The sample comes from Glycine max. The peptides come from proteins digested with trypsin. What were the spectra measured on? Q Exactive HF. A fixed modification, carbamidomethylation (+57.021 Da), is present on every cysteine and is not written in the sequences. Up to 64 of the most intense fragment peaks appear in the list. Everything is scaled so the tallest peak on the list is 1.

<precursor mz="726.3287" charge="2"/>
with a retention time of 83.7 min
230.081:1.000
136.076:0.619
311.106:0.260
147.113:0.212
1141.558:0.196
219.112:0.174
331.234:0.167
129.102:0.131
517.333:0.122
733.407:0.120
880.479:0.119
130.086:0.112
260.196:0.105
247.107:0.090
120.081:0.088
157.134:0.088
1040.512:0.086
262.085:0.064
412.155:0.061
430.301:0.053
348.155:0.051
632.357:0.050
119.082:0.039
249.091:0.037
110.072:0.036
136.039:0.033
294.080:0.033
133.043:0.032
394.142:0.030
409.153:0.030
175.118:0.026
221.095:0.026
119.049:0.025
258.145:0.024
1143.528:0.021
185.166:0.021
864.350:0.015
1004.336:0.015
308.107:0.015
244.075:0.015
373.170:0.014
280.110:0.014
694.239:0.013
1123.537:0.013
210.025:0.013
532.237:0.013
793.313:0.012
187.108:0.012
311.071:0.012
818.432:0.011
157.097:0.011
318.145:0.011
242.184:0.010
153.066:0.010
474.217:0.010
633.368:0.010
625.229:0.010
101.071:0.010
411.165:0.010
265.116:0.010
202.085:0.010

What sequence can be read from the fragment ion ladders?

The precursor, m/z 726.3287 with charge state 2+, has neutral mass 1450.643 Da.

y ladder, read from the C-terminal end, beginning with water plus a proton (19.018):
y1 147.113: +128.095 = K
y2 260.196: +113.083 = L/I
y3 331.234: +71.038 = A
y4 430.301: +99.067 = V
y5 517.333: +87.032 = S
y6 632.357: +115.024 = D
y7 733.407: +101.050 = T
y8 880.479: +147.072 = F
y9 1040.512: +160.033 = C(+57.02)
y10 1141.558: +101.046 = T
What is left from the last y ion to MH+: 310.09 = a gap consistent with M(+15.99) + Y

b ions in order from the N-terminus, measured from a proton (1.007):
b2 311.106: +310.099 = a gap consistent with M(+15.99) + Y
b3 412.155: +101.049 = T

These singly charged ions give only part of the sequence: <310.099>TCFTDSVALK. L is written for L/I.

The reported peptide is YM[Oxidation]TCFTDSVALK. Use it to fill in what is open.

Gap 310.099 -> YM[Oxidation] (310.099)
Calculated mass 1450.647 Da; observed 1450.643 Da.

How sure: 99%
Fragment matches:
imm F	120.081
y1-H2O	129.102
y1-NH3	130.086
imm C(cam)	133.043
imm Y	136.076
y1	147.113
internal SV	187.108
internal M[Oxidation]T-CO	221.095
y2-H2O	242.184
internal TC-H2O	244.075
b2-CH4SO	247.107
internal M[Oxidation]T	249.091
internal SVA	258.145
y2	260.196
internal TC	262.085
internal CF-CO	280.110
internal CF	308.107
b2	311.106
y3	331.234
b3-CH4SO	348.155
internal DSVA	373.170
b3-H2O	394.142
internal TCF	409.153
b3	412.155
y4	430.301
y5	517.333
y6	632.357
y7	733.407
y8	880.479
b8-H2O	1004.336
y9	1040.512
y10-H2O	1123.537
y10	1141.558